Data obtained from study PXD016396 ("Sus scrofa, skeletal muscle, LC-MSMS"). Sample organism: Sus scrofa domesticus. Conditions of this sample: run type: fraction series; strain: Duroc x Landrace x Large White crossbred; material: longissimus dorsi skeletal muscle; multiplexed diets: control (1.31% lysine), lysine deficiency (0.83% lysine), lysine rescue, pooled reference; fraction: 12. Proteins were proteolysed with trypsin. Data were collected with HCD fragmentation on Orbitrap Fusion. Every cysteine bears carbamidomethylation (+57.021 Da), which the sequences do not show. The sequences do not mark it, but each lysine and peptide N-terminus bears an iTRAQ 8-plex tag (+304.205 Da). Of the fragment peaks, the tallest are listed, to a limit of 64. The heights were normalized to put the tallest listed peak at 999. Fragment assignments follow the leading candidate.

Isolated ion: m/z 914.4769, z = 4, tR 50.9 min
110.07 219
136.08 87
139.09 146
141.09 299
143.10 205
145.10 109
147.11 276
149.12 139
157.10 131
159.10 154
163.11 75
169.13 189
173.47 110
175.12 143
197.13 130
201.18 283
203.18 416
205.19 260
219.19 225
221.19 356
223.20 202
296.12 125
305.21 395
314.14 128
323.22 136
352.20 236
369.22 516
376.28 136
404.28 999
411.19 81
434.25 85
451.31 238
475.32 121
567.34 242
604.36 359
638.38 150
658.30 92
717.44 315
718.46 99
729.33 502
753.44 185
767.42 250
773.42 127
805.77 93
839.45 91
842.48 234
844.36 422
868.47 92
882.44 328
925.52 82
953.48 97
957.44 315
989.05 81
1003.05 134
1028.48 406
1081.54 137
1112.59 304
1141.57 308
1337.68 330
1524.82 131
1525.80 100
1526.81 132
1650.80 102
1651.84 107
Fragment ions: {"y1 +R": 175.12, "y3 +PP": 369.22, "y5 +CE": 658.30, "y6 +A": 729.33, "y7 +D": 844.36, "y8 +I": 957.44, "y9 +A": 1028.48, "y10 +L": 1141.57, "y12 +PV": 1337.68, "y15 +PSE": 1650.80, "b1 +V": 404.28, "b2 +Y": 567.34, "b3 +A": 638.38, "b4 +E": 767.42, "b5 +N[Deamidated]": 882.44, "b6 +A": 953.48, "b8 +AG": 1081.54, "b11^2+ +IGK": 842.48, "b14^2+ +PSH": 1003.05, "b17^3+ +PSE": 773.42, "b18^3+ +P": 805.77, "y3-NH3": 352.20, "b13-H2O^2+": 925.52, "a1": 376.28, "int. PV-CO": 169.13, "int. PV": 197.13, "int. PSE-H2O": 296.12, "int. PSE": 314.14, "imm. H": 110.07, "imm. Y": 136.08}
Candidate: VYAEN[Deamidated]AAGIGKPSHPSEPVLAIDACEPPR
P(correct): 99%
Modified residues: deamidation on N5 | Formula: C147[13C]14H256N42[15N]2O50S | Theoretical neutral mass: 3653.8973 Da | Precursor mass error: -5.1 ppm | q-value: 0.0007 | Observed mass: 3653.878 Da